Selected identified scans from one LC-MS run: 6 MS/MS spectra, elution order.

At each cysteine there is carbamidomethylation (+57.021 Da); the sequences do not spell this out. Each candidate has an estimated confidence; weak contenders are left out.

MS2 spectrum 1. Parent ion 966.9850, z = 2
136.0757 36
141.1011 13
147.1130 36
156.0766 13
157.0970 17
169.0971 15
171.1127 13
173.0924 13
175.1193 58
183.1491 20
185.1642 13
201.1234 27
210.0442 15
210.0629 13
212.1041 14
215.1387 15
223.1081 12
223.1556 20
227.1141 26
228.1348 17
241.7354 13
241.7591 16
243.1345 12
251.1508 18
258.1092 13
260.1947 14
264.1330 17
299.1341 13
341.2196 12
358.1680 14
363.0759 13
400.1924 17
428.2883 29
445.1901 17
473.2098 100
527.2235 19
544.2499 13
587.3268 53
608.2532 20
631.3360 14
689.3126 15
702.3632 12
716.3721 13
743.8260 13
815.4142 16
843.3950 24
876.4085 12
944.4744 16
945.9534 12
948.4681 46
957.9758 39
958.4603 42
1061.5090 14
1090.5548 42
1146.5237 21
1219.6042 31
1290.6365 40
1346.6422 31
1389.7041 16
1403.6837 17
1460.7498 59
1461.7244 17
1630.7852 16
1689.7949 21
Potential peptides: {"SRNDAVAEFAGVEGINQR": 0.99}
Molecular formula: C80H129N27O29 | Error: +5.4 ppm | Bond coverage: 11 of 17 | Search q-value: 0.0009 | Neutral mass: 1931.955 Da
Peak labels: 473.2098 is b4, 1460.7498 is y14, 175.1193 is y1, 587.3268 is y5, 958.4603 is parent-NH3++, 1090.5548 is y10, 1290.6365 is y12, 957.9758 is parent-H2O++, 1346.6422 is b13, 1219.6042 is y11, 227.1141 is b2-NH3, 843.3950 is b8, 1689.7949 is y16, 527.2235 is b5-NH3, 400.1924 is y3-NH3, 157.0970 is internal GV, 228.1348 is internal IN, 1630.7852 is b16, 1389.7041 is y13, 1061.5090 is b10, 716.3721 is y6, 171.1127 is internal AV, 544.2499 is b5

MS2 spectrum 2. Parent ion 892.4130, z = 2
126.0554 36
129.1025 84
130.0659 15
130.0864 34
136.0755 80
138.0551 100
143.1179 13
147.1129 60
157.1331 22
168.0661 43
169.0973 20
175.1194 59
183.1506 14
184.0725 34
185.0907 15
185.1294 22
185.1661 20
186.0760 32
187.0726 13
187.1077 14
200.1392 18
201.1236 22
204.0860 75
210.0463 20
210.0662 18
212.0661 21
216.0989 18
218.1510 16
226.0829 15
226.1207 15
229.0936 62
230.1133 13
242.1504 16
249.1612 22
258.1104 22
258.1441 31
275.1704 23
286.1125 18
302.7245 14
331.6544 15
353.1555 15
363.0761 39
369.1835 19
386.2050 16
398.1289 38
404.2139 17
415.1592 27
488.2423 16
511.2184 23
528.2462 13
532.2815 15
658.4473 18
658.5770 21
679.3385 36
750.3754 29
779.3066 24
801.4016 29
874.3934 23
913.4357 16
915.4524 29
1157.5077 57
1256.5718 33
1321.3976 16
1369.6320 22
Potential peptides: {"NNGELVDEYAFQEQK": 0.99}
Molecular formula: C77H114N20O29 | Error: +3.0 ppm | Bond coverage: 12 of 14 | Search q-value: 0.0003 | Neutral mass: 1782.811 Da
Peak labels: 129.1025 is y1-H2O, 136.0755 is imm Y, 229.0936 is b2, 147.1129 is y1, 1157.5077 is y9, 398.1289 is b4-NH3, 679.3385 is y5, 130.0864 is y1-NH3, 1256.5718 is y10, 258.1441 is y2-NH3, 750.3754 is y6, 415.1592 is b4, 275.1704 is y2, 511.2184 is b5-NH3, 212.0661 is b2-NH3, 286.1125 is b3, 404.2139 is y3, 913.4357 is y7, 386.2050 is y3-H2O, 532.2815 is y4, 528.2462 is b5

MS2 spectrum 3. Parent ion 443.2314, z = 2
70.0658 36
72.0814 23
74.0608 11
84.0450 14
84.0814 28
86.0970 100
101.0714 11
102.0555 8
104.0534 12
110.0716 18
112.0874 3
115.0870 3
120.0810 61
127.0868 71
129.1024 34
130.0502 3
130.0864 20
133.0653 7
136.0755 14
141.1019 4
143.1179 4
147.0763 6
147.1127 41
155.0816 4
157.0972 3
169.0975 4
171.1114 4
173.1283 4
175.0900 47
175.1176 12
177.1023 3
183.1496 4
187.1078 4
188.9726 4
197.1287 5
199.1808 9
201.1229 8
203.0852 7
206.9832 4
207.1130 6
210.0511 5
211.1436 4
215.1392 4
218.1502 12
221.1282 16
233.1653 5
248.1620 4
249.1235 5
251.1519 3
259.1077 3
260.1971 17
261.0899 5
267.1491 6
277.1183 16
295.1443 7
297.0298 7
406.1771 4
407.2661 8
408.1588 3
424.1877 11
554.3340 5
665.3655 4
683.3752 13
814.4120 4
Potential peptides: {"AMEFFIK": 0.99}
Molecular formula: C43H64N8O10S | Error: +1.8 ppm | Bond coverage: 6 of 6 | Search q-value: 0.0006 | Neutral mass: 884.448 Da
Peak labels: 86.0970 is imm L/I, 120.0810 is imm F, 175.0900 is a2, 147.1127 is y1, 129.1024 is y1-H2O, 84.0814 is imm K-NH3, 130.0864 is y1-NH3, 260.1971 is y2, 277.1183 is internal EF, 84.0450 is imm E-H2O, 683.3752 is y5, 104.0534 is imm M, 424.1877 is internal EFF, 407.2661 is y3, 102.0555 is imm E, 203.0852 is b2, 295.1443 is internal FF, 267.1491 is internal FF-CO, 261.0899 is internal ME, 249.1235 is internal EF-CO, 554.3340 is y4, 665.3655 is y5-H2O, 406.1771 is internal EFF-H2O, 814.4120 is y6, 408.1588 is internal MEF, 259.1077 is internal EF-H2O

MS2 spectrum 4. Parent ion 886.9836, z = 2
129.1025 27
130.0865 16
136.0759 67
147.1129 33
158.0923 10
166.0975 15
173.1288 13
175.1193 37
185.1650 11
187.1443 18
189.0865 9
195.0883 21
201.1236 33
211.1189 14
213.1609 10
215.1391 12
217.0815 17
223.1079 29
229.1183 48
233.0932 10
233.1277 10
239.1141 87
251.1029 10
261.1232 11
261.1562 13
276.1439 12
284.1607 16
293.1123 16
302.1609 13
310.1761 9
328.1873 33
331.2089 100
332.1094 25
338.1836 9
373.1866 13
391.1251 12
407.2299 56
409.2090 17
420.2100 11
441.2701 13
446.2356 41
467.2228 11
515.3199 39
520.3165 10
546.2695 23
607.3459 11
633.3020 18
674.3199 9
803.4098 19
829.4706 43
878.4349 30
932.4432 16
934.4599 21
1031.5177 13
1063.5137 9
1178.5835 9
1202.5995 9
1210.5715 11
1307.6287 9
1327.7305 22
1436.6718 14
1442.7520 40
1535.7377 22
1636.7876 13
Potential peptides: {"DLVLIREPIYDDVGR": 0.99}
Molecular formula: C79H129N21O25 | Error: +3.3 ppm | Bond coverage: 9 of 14 | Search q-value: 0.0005 | Neutral mass: 1771.953 Da
Peak labels: 331.2089 is y3, 136.0759 is imm Y, 229.1183 is b2, 829.4706 is y14++, 446.2356 is y4, 1442.7520 is b12, 175.1193 is y1, 201.1236 is a2, 328.1873 is b3, 1327.7305 is b11, 934.4599 is y8, 441.2701 is b4, 158.0923 is y1-NH3, 310.1761 is b3-H2O, 1063.5137 is y9
Apparently also in the isolation window: HTVEEFVEGLSHFDK (2+, m/z 887.43): 147.1129 is y1, 239.1141 is b2, 338.1836 is b3, 409.2090 is y3, 467.2228 is b4, 546.2695 is y4, 633.3020 is y5, 803.4098 is y7, 932.4432 is y8, 1031.5177 is y9, 1178.5835 is y10, 1307.6287 is y11, 1436.6718 is y12, 1535.7377 is y13, 1636.7876 is y14

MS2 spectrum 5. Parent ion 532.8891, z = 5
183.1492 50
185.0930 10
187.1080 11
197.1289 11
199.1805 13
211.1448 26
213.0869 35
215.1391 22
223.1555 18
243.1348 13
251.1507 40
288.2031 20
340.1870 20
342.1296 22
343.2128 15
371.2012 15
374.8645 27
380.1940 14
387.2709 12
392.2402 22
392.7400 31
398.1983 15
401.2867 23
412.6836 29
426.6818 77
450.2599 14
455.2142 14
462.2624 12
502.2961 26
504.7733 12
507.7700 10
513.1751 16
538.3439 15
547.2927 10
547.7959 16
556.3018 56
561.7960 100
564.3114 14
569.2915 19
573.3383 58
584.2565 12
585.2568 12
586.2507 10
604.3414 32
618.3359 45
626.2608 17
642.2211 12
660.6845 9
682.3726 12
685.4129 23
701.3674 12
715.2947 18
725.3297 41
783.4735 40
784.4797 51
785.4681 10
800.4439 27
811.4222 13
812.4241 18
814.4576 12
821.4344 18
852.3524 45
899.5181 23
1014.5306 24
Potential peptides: {"HLELAHLHGNLLSNPDVDFHIIR": 0.99}
Molecular formula: C120H186N36O33 | Error: +4.1 ppm | Bond coverage: 16 of 22 | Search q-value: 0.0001 | Neutral mass: 2659.409 Da
Peak labels: 561.7960 is b10++, 556.3018 is y9++, 618.3359 is b11++, 251.1507 is b2, 374.8645 is b10+++, 800.4439 is y6, 1014.5306 is y8, 401.2867 is y3, 899.5181 is y7, 685.4129 is y5, 288.2031 is y2, 223.1555 is a2, 547.7959 is y9-NH3++, 343.2128 is y5++, 371.2012 is y9+++, 538.3439 is y4, 450.2599 is y7++, 564.3114 is b5, 380.1940 is b3, 701.3674 is b6, 504.7733 is b9++, 814.4576 is b7, 507.7700 is y8++, 547.2927 is y9-H2O++
Apparently also in the isolation window: KVPDEIEPLADVLR (3+, m/z 531.97): 387.2709 is y3, 502.2961 is y4, 569.2915 is b5, 573.3383 is y5, 682.3726 is b6, 783.4735 is y7, 811.4222 is b7

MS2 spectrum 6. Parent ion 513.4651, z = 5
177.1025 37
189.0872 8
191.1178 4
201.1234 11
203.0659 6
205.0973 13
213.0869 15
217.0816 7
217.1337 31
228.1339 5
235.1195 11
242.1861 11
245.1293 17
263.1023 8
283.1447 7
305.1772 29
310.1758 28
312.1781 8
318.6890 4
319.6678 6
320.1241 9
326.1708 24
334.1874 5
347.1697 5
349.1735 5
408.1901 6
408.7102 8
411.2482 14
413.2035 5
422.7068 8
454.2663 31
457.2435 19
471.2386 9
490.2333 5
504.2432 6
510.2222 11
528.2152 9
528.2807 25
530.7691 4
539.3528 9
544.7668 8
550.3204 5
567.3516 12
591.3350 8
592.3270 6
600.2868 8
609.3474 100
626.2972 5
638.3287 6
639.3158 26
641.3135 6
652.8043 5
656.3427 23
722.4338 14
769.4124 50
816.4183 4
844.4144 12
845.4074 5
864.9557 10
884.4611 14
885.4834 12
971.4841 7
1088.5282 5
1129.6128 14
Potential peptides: {"VAGFDTPFPHVHEPFYLPTVHR": 0.90}
Molecular formula: C123H171N31O30 | Error: +3.2 ppm | Bond coverage: 10 of 21 | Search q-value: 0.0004 | Neutral mass: 2562.289 Da
Peak labels: 609.3474 is y5, 305.1772 is y5++, 1129.6128 is y9, 722.4338 is y6, 411.2482 is y3, 885.4834 is y7, 864.9557 is y14++, 320.1241 is internal GFD, 312.1781 is y2, 600.2868 is internal PHVHE, 591.3350 is y5-H2O, 592.3270 is y5-NH3, 408.1901 is internal PFY, 228.1339 is b3, 490.2333 is b5, 334.1874 is internal PHV, 816.4183 is y13++
Apparently also in the isolation window: KLPDISDLQAFYK (3+, m/z 513.28): 242.1861 is b2, 310.1758 is y2, 454.2663 is b4, 457.2435 is y3, 528.2807 is y4, 567.3516 is b5, 656.3427 is y5, 769.4124 is b7, 971.4841 is y8

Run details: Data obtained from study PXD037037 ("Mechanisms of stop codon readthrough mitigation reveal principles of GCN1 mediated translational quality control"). The study's record names Caenorhabditis elegans and Homo sapiens. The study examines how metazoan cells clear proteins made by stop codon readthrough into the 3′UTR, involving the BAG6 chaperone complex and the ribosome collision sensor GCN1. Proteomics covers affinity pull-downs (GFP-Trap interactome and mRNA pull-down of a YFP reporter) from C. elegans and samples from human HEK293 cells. The digest was prepared with trypsin. Instrument used: Q Exactive HF. Fragmentation used: HCD.